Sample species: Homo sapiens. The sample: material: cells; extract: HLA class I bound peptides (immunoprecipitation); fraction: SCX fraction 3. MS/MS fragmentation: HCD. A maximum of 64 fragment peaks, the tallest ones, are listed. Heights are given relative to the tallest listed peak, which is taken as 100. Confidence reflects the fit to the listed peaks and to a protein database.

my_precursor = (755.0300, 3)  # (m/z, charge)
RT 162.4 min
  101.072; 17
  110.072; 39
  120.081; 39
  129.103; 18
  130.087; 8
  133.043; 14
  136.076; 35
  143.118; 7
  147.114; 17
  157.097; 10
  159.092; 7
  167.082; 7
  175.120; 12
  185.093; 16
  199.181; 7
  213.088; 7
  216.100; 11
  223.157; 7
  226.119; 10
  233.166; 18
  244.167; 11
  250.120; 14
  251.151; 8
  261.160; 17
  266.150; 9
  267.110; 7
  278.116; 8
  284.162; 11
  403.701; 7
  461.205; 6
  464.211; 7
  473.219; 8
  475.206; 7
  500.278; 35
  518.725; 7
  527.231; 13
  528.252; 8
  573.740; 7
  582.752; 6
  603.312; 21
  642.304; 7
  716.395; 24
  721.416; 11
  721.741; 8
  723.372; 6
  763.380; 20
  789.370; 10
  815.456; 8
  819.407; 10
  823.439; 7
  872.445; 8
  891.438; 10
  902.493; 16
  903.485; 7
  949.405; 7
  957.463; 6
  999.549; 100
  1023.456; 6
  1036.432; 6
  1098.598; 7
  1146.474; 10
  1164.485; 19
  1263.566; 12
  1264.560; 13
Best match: NYLHNFC[+57.0215]SQVPSVLGQSSPK with an M+1 precursor (prob. 0.90)
Modifications: carbamidomethylation on C7
Chemical formula: C99H152N28O31S
Theoretical neutral mass: 2261.0899 Da
Bonds covered: 14 of 19
Protein: Zinc finger FYVE domain-containing protein 9 (ZFYVE9, O95405)
Protein positions: 545-564
Protein's organism: Homo sapiens
Observed mass: 2262.068 Da (M+1 peak)
Peaks accounted for:
imm Q	101.072
imm H	110.072
imm F	120.081
y1-H2O	129.103
y1-NH3	130.087
imm C(cam)	133.043
imm Y	136.076
y1	147.114
y3-H2O++	157.097
int PS-H2O	167.082
int PS	185.093
int SQ	216.100
int LH-CO	223.157
y2	244.167
a2	250.120
int LH	251.151
int VPS-H2O	266.150
b2	278.116
int VPS	284.162
b7++	475.206
y10++	500.278
b8++	518.725
b4	528.252
b9-H2O++	573.740
b9++	582.752
y6	603.312
b5	642.304
y7	716.395
b6	789.370
y8	815.456
y9	902.493
b7	949.405
b17-H2O++	957.463
y10	999.549
b8	1036.432
y11	1098.598
b9-H2O	1146.474
b9	1164.485
b10	1263.566
b10 isotope	1264.560